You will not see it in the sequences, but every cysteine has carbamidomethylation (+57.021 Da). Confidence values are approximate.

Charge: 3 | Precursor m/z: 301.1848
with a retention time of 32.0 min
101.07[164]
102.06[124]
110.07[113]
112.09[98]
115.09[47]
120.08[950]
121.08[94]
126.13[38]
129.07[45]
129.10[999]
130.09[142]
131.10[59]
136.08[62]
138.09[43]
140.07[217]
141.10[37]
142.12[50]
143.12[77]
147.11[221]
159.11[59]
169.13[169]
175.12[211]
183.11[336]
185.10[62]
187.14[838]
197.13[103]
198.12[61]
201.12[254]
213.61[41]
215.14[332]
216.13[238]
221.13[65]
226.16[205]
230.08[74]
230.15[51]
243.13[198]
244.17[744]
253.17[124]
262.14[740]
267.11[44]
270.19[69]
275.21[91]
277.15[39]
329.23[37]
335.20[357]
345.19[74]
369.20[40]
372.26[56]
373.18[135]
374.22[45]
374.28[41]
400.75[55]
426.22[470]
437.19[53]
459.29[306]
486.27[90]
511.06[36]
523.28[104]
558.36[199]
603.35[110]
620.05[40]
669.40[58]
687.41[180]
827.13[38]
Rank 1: TIEVSKPK
How sure: 0.99
Elemental formula: C40H72N10O13; Calculated mass: 900.5280 Da; Precursor mass error: +5.0 ppm; Matched intensity: 44%; Bonds covered: 7 of 7; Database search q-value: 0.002; Organism: Physcomitrium patens; Cleavage: one end was not made by the enzyme; Order not shown by the fragments: none
Ion assignments:
102.06 imm E
129.10 y1-H2O
130.09 y1-NH3
147.11 y1
187.14 a2
197.13 b2-H2O
215.14 b2
226.16 y2-H2O
230.15 y4++
244.17 y2
335.20 y6-H2O++
372.26 y3
400.75 y7++
459.29 y4
558.36 y5
669.40 y6-H2O
687.41 y6

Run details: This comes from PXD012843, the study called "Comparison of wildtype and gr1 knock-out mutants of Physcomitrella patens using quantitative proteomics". This sample is of Physcomitrium patens origin. The sample: material: protonema; treatment: low light; mixed genotypes: wild type background (plastid roGFP2 sensor line) and gr1 knockout. Protease used: trypsin. Acquisition: HCD on Q Exactive.